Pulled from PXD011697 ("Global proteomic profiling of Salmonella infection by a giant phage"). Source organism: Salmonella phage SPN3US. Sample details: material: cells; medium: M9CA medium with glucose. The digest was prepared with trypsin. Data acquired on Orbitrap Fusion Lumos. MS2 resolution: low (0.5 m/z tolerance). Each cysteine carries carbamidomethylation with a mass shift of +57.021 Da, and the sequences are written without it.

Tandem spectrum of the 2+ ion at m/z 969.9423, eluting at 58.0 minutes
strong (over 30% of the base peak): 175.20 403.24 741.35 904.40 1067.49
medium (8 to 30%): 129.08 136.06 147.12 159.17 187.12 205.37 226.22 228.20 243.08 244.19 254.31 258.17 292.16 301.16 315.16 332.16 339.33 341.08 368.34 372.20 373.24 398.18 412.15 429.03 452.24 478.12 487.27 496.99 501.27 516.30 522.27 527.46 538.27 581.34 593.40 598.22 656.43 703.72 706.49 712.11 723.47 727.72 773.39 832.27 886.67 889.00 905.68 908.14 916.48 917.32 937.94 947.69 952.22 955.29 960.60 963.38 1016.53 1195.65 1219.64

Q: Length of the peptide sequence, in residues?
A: Residues: 16.

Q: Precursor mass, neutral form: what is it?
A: Mass (neutral) 1937.870 Da, computed as (m/z − 1.00728) × 2.

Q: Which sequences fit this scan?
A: DAADQNEQYYPQIVER (very strong)

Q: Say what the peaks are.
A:
741.35: y6
904.40: y7
403.24: y3
1067.49: y8
175.20: y1
187.12: b2
136.06: Imm-Y
1195.65: y9
159.17: a2
258.17: b3
723.47: y6-H2O
516.30: y4
373.24: b4
501.27: b5
598.22: b6-NH3